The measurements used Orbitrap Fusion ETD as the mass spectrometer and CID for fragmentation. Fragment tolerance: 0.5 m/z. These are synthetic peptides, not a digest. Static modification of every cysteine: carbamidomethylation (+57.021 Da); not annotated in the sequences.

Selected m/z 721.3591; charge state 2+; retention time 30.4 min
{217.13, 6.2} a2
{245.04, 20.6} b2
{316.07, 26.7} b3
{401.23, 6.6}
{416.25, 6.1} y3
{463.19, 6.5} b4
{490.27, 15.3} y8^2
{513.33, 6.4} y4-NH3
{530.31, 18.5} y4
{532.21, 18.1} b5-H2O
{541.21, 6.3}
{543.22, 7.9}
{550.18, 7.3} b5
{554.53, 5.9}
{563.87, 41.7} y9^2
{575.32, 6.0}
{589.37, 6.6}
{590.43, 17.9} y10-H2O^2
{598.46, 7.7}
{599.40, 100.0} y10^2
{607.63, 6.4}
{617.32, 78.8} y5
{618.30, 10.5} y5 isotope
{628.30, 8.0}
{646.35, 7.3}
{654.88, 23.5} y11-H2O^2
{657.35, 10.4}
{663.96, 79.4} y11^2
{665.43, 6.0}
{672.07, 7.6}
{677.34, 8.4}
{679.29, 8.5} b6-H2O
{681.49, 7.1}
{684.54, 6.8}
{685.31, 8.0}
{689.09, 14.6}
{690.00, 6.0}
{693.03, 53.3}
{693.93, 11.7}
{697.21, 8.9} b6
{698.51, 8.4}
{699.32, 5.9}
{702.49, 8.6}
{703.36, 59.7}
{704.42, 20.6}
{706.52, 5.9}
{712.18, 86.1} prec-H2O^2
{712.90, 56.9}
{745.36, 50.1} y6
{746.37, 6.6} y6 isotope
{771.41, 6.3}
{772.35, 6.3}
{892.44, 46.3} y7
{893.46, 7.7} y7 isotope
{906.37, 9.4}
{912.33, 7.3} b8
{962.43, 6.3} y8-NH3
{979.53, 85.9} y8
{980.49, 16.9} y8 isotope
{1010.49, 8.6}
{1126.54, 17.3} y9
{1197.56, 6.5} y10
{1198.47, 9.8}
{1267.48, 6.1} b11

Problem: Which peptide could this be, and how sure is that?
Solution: DEAFSFKSNLQR
Certainty: 99%

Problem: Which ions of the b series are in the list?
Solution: b2, b3, b4, b5, b6, b8 and b11.

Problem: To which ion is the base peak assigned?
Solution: m/z 599.40 is assigned as y10^2, that is, the last 10 residues (AFSFKSNLQR), charge 2+.

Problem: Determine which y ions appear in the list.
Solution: y3, y4, y5, y6, y7, y8, y9, y10 and y11.